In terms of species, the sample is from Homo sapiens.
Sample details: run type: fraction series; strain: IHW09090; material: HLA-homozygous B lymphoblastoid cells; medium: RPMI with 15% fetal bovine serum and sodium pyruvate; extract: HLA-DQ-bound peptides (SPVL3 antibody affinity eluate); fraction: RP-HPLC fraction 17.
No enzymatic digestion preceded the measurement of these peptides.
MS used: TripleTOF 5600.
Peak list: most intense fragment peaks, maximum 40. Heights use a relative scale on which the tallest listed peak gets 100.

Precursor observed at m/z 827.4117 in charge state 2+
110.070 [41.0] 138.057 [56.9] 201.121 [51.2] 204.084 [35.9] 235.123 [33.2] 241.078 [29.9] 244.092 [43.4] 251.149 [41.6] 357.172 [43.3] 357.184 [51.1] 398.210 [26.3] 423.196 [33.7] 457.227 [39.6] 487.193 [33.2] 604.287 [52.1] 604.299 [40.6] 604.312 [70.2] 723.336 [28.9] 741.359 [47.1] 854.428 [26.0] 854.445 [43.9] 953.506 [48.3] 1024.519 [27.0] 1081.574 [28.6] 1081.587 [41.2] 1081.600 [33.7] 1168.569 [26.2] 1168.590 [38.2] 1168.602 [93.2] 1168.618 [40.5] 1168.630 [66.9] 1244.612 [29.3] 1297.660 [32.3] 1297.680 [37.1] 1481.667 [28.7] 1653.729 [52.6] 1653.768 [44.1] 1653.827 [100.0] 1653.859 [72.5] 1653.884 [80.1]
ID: LDQESGAVIHPATQTS (prob. 0.90)
Mods: none | Monoisotopic mass: 1652.8006 Da | Bond coverage: 7 of 15 | Source protein: Tumor necrosis factor receptor superfamily member 19 (TNFRSF19, Q9NS68) | Protein positions: 398-413 | Taxon: Homo sapiens
What each peak is: y(6) = 604.299, y(7) = 741.359, y(8) = 854.445, y(9) = 953.506, y(11) = 1081.574, y(12) = 1168.590, y(13) = 1297.660, b(3) = 357.172, y(7)-H2O = 723.336, a(2) = 201.121, precursor = 1653.827, int. PATQ = 398.210, imm(H) = 110.070